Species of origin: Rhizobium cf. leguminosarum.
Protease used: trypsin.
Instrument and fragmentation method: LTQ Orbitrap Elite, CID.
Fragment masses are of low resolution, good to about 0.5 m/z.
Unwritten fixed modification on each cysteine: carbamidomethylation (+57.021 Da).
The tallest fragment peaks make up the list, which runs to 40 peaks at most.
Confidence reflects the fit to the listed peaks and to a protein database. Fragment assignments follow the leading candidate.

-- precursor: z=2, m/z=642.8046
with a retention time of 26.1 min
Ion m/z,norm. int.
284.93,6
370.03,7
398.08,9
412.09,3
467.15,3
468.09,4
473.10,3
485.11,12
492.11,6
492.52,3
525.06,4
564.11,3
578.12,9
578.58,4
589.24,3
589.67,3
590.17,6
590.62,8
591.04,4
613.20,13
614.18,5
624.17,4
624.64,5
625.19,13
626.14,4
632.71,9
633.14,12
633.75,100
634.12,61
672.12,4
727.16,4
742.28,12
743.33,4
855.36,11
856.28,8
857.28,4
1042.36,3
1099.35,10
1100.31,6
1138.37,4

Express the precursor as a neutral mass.
(m/z − 1.00728) × 2 = 1283.595 Da.

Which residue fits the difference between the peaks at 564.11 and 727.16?
Taking the difference yields 163.05, in agreement with tyrosine (Y), residue mass 163.06.

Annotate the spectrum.
- 564.11: y4
- 727.16: y5
- 1042.36: y8
- 1099.35: y9
- 1138.37: b10
- 412.09: b5-NH3
- 633.75: prec-H2O++
- 1100.31: y9 13C

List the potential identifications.
GKGSVEYWACK
Reliability: confident
Alternatives: none found

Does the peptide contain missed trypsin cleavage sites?
missed=1; after K2.